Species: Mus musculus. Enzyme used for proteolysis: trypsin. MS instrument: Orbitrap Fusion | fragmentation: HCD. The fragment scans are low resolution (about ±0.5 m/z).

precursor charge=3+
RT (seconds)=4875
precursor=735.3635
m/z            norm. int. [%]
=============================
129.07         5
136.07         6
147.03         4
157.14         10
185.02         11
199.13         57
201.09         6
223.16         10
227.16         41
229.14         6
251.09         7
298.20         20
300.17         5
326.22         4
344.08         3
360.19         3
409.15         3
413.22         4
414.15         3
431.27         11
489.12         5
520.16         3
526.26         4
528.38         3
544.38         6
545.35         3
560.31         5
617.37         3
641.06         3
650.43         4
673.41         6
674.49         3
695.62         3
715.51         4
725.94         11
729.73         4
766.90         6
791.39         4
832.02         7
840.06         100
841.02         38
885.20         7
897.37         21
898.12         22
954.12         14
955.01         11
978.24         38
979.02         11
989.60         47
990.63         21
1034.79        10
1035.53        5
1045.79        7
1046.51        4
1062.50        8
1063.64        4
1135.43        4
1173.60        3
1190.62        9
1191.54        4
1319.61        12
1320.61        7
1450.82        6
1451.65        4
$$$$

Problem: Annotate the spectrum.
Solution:
y13^2: 840.06
a2: 199.13
y16^2: 989.60
b2: 227.16
y14^2: 897.37
b3: 298.20
y15^2: 954.12
y10: 1319.61
y3: 431.27
y11^2: 725.94
y9: 1190.62
y8: 1062.50
y10 M+1: 1320.61
y5: 673.41
y4: 544.38
y1-H2O: 129.07
y3-H2O: 413.22
y12^2: 791.39
y8 M+1: 1063.64
y1: 147.03
y9 M+1: 1191.54
b5: 526.26
y5 M+1: 674.49

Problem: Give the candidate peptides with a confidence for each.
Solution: LLALDPMMEQEMEEIRQK
Estimated probability: 99%
Lower-ranked matches: n/a

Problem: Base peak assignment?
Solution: The peak at m/z 840.06 is assigned to y13^2, which represents the last 13 residues (PMMEQEMEEIRQK), charge 2+.